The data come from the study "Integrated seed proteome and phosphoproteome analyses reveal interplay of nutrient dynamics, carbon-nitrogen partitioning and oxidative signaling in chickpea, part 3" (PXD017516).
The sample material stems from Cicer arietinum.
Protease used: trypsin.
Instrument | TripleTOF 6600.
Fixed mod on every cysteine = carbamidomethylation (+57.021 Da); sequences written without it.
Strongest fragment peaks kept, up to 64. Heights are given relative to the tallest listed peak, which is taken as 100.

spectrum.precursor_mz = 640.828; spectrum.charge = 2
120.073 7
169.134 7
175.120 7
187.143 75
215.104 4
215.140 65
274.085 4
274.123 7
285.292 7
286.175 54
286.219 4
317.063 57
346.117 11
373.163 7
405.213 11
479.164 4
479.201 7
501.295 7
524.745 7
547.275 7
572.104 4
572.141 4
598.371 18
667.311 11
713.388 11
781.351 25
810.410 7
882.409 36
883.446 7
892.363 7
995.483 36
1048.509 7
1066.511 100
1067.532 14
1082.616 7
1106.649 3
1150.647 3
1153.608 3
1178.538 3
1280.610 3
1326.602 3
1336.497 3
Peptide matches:
1. TLALTNFDTER, 0.99
Formula: C55H89N15O20
Matched intensity: 63%
Bonds covered: 7 of 10
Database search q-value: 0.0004
Protein's organism: Cicer arietinum
Order not shown by the fragments: T1-L2, F7-D8, T9-E10
Annotation:
ion	m/z
y1	175.120
y3	405.213
y5	667.311
y6	781.351
y7	882.409
y8	995.483
y9	1066.511
b2	215.140
b3	286.175
y9-H2O	1048.509
a2	187.143